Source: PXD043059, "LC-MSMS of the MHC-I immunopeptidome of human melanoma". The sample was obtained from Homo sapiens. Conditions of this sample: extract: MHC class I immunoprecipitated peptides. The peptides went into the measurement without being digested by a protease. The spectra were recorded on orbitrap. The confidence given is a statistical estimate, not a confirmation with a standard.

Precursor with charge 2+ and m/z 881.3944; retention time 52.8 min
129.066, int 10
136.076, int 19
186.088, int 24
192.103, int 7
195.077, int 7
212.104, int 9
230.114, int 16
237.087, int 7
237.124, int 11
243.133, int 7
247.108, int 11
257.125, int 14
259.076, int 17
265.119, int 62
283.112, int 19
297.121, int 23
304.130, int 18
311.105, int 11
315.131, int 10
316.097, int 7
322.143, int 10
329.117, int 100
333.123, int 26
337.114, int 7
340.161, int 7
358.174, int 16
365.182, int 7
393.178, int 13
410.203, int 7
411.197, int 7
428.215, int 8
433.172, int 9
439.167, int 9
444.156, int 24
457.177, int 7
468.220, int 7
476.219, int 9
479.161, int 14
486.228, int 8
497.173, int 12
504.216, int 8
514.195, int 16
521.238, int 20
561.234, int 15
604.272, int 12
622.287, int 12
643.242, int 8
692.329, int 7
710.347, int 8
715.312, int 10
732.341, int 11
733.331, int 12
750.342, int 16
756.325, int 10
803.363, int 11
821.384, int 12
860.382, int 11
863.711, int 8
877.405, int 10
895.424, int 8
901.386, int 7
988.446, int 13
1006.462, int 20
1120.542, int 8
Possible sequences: {"YTGAQTQAGQIEGQM(+15.99)Y": 0.99}
Calculated monoisotopic mass: 1760.7676 Da
Precursor error: +3.8 ppm
Intensity explained: 73%
From protein: Protein TFG (TFG, Q92734)
Position in protein: 229-244
Organism: Homo sapiens
Order not fixed by the main ion series: Y1-T2, G9-Q10, M15-Y16
Peak identities:
129.066 GA internal
136.076 immonium Y
186.088 GQ internal
212.104 QT-H2O internal
230.114 QT internal
237.124 a(2)
243.133 IE internal
247.108 b(2)-H2O
257.125 GAQ internal
265.119 b(2)
297.121 EGQ-H2O internal
304.130 b(3)-H2O
311.105 y(2)-H2O
315.131 EGQ internal
322.143 b(3)
329.117 y(2)
333.123 GQM(+15.99) internal
340.161 QTQ-H2O internal
358.174 QTQ internal
365.182 a(4)
393.178 b(4)
428.215 GQIE internal
439.167 y(3)-H2O
457.177 y(3)
497.173 y(4)-NH3
504.216 b(5)-NH3
514.195 y(4)
521.238 b(5)
604.272 b(6)-H2O
622.287 b(6)
643.242 y(5)
692.329 y(6)-CH4SO
732.341 b(7)-H2O
750.342 b(7)
756.325 y(6)
803.363 b(8)-H2O
821.384 b(8)
877.405 y(8)-CH4SO
988.446 b(10)-H2O
1006.462 b(10)